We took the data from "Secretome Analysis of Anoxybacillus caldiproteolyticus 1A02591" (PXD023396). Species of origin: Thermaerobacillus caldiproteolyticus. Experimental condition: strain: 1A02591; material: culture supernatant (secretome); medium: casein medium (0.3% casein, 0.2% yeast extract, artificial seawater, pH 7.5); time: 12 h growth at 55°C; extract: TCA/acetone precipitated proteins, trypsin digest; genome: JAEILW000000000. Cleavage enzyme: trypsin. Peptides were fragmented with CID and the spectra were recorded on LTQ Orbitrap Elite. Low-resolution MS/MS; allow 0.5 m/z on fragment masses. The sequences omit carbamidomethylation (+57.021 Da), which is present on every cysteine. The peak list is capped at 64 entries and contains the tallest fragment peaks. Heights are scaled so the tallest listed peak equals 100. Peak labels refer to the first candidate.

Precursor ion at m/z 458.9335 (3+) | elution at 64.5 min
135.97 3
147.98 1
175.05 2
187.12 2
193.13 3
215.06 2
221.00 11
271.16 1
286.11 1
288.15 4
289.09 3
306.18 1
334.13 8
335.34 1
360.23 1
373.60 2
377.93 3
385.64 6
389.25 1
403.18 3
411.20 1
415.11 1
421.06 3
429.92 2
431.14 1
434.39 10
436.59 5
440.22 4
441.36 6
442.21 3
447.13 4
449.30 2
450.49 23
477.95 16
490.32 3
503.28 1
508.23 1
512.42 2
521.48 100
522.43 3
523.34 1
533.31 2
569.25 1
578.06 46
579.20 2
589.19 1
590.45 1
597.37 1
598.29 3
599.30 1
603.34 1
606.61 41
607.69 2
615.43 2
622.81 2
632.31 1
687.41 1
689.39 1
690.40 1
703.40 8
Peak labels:
m/z 288.15: y2 +IR
m/z 598.29: y5 +PNV
m/z 434.39: y7^2 +IR
m/z 477.95: y8^2 +S
m/z 521.48: y9^2 +S
m/z 578.06: y10^2 +I
m/z 606.61: y11^2 +G
m/z 221.00: b2 +YG
m/z 334.13: b3 +I
m/z 421.06: b4 +S
m/z 403.18: b4-H2O
m/z 193.13: a2
m/z 599.30: y5+i
Matches:
#1 YGISSIRPNVIR - high, 99%
Mods: none
Elemental formula: C61H103N19O17
Monoisotopic mass: 1373.7779 Da
Precursor mass error: +0.5 ppm
Bond coverage: 7 of 11
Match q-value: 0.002
Protein's organism: Thermaerobacillus caldiproteolyticus
Peptide ends: one end was not made by the enzyme
Order taken from the database: I6-R7, P8-V10, I11-R12